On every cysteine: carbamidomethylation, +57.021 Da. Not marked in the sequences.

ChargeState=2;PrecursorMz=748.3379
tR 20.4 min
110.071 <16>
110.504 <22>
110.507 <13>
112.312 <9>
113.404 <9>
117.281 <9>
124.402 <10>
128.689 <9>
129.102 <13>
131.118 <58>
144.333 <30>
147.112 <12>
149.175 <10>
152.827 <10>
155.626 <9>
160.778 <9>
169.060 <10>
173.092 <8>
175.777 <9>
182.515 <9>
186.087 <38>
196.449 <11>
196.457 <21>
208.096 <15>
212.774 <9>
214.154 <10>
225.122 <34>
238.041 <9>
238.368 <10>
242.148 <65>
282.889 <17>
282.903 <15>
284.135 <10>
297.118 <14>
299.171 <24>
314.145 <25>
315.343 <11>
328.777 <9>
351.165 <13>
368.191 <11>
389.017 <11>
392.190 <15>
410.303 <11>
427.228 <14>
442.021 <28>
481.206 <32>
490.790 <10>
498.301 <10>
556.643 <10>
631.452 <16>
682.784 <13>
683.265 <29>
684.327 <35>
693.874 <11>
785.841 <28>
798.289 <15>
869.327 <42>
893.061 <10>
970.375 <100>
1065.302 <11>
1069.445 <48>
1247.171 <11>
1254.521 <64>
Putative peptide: LQGQVTADSDCSSK (99%)
Mods: only the fixed ones
Elemental formula: C58H98N18O26S
Calculated mass: 1494.6620 Da
Precursor mass error: -0.5 ppm
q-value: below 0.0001
Source protein: Thyroid hormone receptor interactor 11 (TRIP11, A0A671X5V3)
Observed mass: 1494.661 Da
Stretches of unproven order: L1-Q2, S9-D10, C11-S13
Explained peaks:
970.375,y9
242.148,b2
1254.521,y12
1069.445,y10
869.327,y8
186.087,internal QG
225.122,b2-NH3
481.206,y4
683.265,y6
314.145,internal QGQ
299.171,b3
798.289,y7
427.228,b4
129.102,y1-H2O
682.784,y13-H2O²⁺
147.112,y1
214.154,a2
173.092,internal TA

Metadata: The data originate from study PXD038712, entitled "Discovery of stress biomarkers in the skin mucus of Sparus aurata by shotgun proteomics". Sample source (organism): Sparus aurata. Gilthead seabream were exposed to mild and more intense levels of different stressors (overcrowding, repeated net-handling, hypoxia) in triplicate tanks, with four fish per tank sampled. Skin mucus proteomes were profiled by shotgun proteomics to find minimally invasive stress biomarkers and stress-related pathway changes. Digestion was done with trypsin. The measurements were made on Q Exactive.